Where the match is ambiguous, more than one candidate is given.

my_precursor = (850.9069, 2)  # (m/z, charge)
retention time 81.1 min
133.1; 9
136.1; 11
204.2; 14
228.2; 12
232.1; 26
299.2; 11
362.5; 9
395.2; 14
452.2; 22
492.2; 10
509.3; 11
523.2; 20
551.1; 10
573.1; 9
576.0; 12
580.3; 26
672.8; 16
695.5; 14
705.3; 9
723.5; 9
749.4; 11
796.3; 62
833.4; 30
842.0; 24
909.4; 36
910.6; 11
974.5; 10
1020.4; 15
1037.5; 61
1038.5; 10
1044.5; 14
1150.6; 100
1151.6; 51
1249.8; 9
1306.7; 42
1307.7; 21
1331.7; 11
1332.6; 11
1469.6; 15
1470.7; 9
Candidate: C[+57.0215]AYGVLQITDANYGR (very strong, 99%)
Mods: carbamidomethylation on C1
Molecular formula: C73H113N21O24S
Share of listed intensity explained: 79%
Bonds covered: 9 of 14
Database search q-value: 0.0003
Precursor neutral mass: 1699.799 Da
Labelled peaks: 1150.6 y_10, 796.3 y_7, 1037.5 y_9, 1151.6 y_10 iso1, 1306.7 y_12, 909.4 y_8, 232.1 b_2 or y_2, 580.3 y_5, 842.0 precursor-H2O 2+, 452.2 b_4, 1307.7 y_12 iso1, 523.2 a_5, 1469.6 b_13, 1020.4 y_9-NH3, 204.2 a_2, 395.2 y_3 or b_3, 576.0 y_10 2+, 910.6 y_8 iso1, 509.3 y_4, 136.1 imm Y, 492.2 y_4-NH3, 551.1 b_5, 1038.5 y_9 iso1, 1470.7 b_13 iso1, 1249.8 y_11, 133.1 a_1

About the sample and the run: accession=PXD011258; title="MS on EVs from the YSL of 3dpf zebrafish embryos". Species of origin: Danio rerio. Embryos dissociated with collagenase I; exosomes isolated from supernatant by ultracentrifugation; GFP-trap enrichment; nanoLC C18 100 min gradient on Orbitrap Fusion, HCD with ion trap MS2. Experimental condition: material: extracellular vesicles. Cleavage enzyme: trypsin. Instrument = LTQ Orbitrap; fragmentation = HCD. Fragment m/z values are accurate only to about 0.5.